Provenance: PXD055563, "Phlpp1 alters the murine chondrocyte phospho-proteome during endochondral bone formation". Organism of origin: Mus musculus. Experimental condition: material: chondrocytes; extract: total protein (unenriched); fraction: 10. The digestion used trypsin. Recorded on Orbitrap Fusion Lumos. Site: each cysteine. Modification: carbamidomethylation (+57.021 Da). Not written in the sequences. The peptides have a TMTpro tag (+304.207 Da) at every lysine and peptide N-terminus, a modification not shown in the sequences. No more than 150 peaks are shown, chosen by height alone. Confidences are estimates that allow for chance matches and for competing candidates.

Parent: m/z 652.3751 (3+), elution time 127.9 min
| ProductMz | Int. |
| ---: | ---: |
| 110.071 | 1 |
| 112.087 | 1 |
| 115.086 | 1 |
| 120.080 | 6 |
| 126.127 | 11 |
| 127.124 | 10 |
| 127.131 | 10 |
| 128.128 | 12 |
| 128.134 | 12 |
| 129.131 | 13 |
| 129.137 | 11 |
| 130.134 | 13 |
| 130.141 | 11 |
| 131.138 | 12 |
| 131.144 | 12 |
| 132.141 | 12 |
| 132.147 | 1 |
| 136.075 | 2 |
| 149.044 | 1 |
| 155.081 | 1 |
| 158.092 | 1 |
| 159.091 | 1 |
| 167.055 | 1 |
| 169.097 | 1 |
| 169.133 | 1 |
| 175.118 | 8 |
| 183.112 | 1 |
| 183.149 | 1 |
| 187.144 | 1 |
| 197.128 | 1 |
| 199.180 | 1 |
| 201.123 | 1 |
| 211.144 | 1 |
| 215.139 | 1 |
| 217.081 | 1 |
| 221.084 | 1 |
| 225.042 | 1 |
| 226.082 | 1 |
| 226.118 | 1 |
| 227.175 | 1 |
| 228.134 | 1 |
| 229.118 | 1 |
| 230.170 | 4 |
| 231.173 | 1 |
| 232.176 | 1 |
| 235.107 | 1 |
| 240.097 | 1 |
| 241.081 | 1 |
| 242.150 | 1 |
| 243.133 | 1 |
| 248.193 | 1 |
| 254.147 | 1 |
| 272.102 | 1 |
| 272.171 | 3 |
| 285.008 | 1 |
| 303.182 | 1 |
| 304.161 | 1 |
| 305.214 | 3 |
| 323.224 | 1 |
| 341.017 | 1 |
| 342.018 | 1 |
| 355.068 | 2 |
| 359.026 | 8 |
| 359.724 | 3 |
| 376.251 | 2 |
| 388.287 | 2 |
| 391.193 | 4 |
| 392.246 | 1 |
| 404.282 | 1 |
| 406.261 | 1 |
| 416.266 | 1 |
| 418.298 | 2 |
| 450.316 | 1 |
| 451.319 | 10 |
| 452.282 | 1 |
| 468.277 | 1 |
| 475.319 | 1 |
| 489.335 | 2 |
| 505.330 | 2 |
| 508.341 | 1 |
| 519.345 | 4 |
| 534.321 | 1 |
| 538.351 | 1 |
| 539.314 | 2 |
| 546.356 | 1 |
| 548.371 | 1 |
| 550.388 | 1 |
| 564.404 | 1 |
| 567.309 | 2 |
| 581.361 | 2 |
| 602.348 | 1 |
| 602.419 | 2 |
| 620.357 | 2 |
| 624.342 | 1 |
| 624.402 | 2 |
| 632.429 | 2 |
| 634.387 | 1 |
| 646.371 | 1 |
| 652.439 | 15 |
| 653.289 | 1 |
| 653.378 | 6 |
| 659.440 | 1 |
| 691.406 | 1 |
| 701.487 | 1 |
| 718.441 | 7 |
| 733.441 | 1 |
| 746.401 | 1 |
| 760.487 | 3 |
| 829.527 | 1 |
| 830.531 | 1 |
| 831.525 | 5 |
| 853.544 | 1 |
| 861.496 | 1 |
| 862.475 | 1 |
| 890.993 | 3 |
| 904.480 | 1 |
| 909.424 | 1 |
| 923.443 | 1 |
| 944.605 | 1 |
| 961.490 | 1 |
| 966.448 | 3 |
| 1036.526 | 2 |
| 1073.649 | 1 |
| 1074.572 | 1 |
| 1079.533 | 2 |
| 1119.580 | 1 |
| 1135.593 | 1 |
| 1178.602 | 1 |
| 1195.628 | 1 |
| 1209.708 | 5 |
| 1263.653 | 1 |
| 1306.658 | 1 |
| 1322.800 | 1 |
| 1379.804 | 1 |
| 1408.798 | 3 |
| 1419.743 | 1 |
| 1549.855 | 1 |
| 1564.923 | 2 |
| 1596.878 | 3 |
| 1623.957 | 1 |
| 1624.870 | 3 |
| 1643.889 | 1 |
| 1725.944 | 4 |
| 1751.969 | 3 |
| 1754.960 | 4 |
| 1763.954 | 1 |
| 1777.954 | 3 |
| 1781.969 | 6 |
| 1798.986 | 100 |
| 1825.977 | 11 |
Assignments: -
Suggested sequence: unknown